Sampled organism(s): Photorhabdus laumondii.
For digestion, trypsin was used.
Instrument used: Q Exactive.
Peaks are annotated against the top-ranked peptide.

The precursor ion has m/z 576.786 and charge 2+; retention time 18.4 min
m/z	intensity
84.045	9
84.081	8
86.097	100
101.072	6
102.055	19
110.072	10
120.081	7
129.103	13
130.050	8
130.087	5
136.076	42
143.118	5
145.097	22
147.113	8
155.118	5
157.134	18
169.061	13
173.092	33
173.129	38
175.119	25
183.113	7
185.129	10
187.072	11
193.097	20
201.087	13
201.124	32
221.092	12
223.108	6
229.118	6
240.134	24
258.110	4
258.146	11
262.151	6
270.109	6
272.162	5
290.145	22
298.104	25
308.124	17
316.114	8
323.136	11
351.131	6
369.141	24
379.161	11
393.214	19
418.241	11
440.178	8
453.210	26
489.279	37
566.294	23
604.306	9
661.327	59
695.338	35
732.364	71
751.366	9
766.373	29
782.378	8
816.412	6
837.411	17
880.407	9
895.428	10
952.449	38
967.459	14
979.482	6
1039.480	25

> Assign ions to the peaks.
* 175.119 = y1 +R
* 262.151 = y2 +S
* 418.241 = y4 +GV
* 489.279 = y5 +A
* 604.306 = y6 +D
* 661.327 = y7 +G
* 732.364 = y8 +A
* 895.428 = y9 +Y
* 952.449 = y10 +G
* 1039.480 = y11 +S
* 201.124 = b2 +LS
* 258.146 = b3 +G
* 183.113 = b2-H2O
* 240.134 = b3-H2O
* 173.129 = a2
* 187.072 = int. DA
* 193.097 = int. GY-CO
* 221.092 = int. GY
* 308.124 = int. SGY
* 379.161 = int. SGYA
* 86.097 = Imm-L/I
* 136.076 = Imm-Y

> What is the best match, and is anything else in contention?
{"LSGYAGDAGVSR": "99%"}

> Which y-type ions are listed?
y1, y2, y4, y5, y6, y7, y8, y9, y10 and y11.

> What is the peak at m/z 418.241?
At m/z 418.241: y4, corresponding to the last 4 residues (GVSR), charge 1+.

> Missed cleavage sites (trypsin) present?
The peptide contains none.